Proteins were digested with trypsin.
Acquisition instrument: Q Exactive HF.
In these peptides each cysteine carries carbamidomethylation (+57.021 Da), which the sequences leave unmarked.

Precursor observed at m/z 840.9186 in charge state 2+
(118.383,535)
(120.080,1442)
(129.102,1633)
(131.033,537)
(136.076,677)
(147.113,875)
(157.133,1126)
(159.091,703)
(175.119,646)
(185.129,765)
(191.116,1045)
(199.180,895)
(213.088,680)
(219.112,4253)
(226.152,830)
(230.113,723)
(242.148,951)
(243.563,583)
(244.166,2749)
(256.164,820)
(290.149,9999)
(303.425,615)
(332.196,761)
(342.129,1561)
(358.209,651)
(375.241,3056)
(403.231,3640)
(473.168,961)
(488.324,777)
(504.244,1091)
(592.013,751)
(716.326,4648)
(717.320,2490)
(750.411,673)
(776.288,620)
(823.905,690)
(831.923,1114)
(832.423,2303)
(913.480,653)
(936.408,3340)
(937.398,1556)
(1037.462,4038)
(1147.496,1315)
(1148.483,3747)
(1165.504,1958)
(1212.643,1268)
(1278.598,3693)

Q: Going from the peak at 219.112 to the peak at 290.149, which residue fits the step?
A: The spacing comes out at 71.037. That corresponds to alanine (A), residue mass 71.037.

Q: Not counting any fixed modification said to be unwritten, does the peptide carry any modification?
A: No modifications to list.

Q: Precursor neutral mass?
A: Mass (neutral) 1679.823 Da, computed as (m/z − 1.00728) × 2.

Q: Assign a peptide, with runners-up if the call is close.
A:
1. FAAIIQTGYPDEMPK | 99%

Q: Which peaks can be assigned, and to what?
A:
mz,ion
120.08,imm F
129.10,y1-H2O
136.08,imm Y
147.11,y1
157.13,int AI-CO
185.13,int AI
191.12,a2
213.09,int PD
219.11,b2
226.15,y2-H2O
230.11,int QT
242.15,int IQ
244.17,y2
256.16,int AAI
290.15,b3
342.13,int PDE
403.23,b4
473.17,int PDEM
504.24,y4
716.33,y6
831.92,precursor-H2O 2+
936.41,y8
1037.46,y9
1147.50,y10-H2O
1148.48,y10-NH3
1165.50,y10
1278.60,y11

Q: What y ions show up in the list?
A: y1, y2, y4, y6, y8, y9, y10 and y11.

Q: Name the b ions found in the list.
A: b2, b3 and b4.

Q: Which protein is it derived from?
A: Putative NAD(P)H nitroreductase (BATR1942_01805, A0ABN3Z857), residues 166 to 180.